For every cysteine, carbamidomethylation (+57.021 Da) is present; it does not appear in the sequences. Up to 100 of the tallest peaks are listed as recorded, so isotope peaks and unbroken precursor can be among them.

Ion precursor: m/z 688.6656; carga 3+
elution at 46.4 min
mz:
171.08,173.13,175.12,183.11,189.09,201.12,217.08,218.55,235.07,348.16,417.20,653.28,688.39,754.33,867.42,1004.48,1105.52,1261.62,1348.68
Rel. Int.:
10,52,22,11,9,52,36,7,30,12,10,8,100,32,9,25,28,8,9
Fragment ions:
ion	m/z
y5	653.28
y6	754.33
y7	867.42
y8	1004.48
y9	1105.52
y11	1261.62
b2	201.12
b4	417.20
b2-H2O	183.11
a2	173.13
internal-TS-H2O	171.08
internal-TS	189.09
internal-SE	217.08
Candidates, best first:
  VTSEVAESGVTHITFSRED (confidence 90%)
Modified residues: none; Precursor error: -2.8 ppm; Backbone bonds with an ion: 8 of 18; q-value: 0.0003; Stretches of unproven order: V1-T2, S3-E4, V5-S8, G9-V10, F15-D19

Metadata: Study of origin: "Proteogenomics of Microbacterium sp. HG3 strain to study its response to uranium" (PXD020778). Organism of origin: Microbacterium sp. Experimental condition: strain: HG3. Proteolysis was carried out with trypsin. Acquisition instrument: Q Exactive HF.